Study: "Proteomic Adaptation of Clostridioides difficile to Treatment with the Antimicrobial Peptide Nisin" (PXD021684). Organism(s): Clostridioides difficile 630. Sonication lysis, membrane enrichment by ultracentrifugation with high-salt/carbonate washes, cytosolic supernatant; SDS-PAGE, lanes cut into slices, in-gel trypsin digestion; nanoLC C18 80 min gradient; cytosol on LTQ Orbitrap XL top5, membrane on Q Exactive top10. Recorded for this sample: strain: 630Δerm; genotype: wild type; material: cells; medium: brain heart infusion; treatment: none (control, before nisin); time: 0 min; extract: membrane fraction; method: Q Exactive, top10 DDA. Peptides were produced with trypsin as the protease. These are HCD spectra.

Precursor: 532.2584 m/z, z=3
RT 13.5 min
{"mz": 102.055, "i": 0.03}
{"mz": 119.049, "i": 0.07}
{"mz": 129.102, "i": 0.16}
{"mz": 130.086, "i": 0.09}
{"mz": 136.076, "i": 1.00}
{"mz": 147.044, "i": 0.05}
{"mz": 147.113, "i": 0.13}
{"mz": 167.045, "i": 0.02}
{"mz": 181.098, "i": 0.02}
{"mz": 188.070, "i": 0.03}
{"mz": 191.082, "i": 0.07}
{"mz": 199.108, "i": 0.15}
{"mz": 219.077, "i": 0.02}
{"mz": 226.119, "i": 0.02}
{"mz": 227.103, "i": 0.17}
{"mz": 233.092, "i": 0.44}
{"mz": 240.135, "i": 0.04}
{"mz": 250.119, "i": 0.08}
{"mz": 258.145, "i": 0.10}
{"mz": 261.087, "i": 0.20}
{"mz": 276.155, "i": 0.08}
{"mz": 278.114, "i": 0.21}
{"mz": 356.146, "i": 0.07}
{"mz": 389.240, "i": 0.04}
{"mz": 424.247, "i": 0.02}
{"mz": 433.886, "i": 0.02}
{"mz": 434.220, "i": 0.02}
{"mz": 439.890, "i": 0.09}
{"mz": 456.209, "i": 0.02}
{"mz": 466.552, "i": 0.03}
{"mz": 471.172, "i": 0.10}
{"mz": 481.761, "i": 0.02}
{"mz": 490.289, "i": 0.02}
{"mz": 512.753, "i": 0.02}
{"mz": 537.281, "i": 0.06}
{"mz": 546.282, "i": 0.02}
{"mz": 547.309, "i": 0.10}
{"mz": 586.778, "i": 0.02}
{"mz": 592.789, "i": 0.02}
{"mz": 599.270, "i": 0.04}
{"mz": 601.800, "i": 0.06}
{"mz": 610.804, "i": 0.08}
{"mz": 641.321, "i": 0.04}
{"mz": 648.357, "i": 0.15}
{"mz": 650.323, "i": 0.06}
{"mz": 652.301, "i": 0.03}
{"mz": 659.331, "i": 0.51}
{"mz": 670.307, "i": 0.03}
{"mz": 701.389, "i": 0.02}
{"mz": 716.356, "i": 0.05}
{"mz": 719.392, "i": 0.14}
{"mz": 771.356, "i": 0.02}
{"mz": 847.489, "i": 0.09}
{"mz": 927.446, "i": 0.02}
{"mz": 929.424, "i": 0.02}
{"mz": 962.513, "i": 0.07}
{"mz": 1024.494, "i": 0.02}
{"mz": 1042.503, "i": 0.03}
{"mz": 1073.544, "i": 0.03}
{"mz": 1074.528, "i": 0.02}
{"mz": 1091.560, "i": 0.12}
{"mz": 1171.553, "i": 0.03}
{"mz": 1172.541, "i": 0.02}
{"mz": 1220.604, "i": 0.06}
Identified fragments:
immonium E 102.055
y1-H2O+ 129.102
y1-NH3+ 130.086
immonium Y 136.076
y1+ 147.113
int PE-CO 199.108
int PE 227.103
a2+ 250.119
y2-H2O+ 258.145
b2-NH3+ 261.087
y2+ 276.155
b2+ 278.114
int PEE 356.146
y3+ 389.240
y8++ 424.247
y12+++ 439.890
int PEED 471.172
y9++ 481.761
y4+ 490.289
y10-H2O++ 537.281
y10++ 546.282
y5+ 547.309
int PEEDK 599.270
y11-H2O++ 601.800
y11++ 610.804
y6+ 648.357
y12-H2O++ 650.323
y12++ 659.331
int PEEDKA 670.307
y7-H2O+ 701.389
y13++ 716.356
y7+ 719.392
y8+ 847.489
y9+ 962.513
y10-H2O+ 1073.544
y10-NH3+ 1074.528
y10+ 1091.560
y11+ 1220.604
Top hit: YNPEEDKATGTLEK
Confidence: 99%
Formula: C68H107N17O27
Calculated monoisotopic mass: 1593.7522 Da
Precursor mass error: +0.7 ppm
Share of listed intensity explained: 79%
Protein: Membrane protein (CD630_17680, Q186X8)
Species: Clostridioides difficile